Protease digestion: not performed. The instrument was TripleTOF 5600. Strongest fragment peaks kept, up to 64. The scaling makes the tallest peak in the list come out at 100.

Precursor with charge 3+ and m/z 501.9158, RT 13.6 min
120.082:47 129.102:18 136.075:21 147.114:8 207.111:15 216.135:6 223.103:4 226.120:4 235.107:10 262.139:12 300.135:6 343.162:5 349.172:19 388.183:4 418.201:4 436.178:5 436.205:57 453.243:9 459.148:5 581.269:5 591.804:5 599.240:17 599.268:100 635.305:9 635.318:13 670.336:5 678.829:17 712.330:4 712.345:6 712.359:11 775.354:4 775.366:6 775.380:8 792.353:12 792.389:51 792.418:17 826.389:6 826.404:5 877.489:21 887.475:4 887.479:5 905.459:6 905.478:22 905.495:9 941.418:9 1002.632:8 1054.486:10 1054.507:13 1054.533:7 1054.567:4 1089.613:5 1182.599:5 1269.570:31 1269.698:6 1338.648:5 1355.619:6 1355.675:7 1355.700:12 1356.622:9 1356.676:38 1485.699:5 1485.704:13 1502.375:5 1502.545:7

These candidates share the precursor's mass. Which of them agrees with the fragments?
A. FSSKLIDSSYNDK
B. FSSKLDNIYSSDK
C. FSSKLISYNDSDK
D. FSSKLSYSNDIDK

Chosen: B (FSSKLDNIYSSDK). Ion matches (b and y): 10 for A, 19 for B, 11 for C and 10 for D.

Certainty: 0.99
Peak annotations:
y1	147.114
y2	262.139
y3	349.172
y4	436.205
y5	599.268
y5++	300.135
y6	712.345
y7	826.389
y8	941.418
y9	1054.507
y10	1182.599
y10++	591.804
y11++	635.318
y12	1356.676
y12++	678.829
b2	235.107
b7	792.389
b8	905.478
b8++	453.243
y1-H2O	129.102
y4-H2O	418.201
y5-H2O	581.269
y12-H2O	1338.648
b7-NH3	775.366
b7-NH3++	388.183
b8-H2O	887.475
a2	207.111
a8	877.489
int SK	216.135
int LDN	343.162
F immonium	120.082
Y immonium	136.075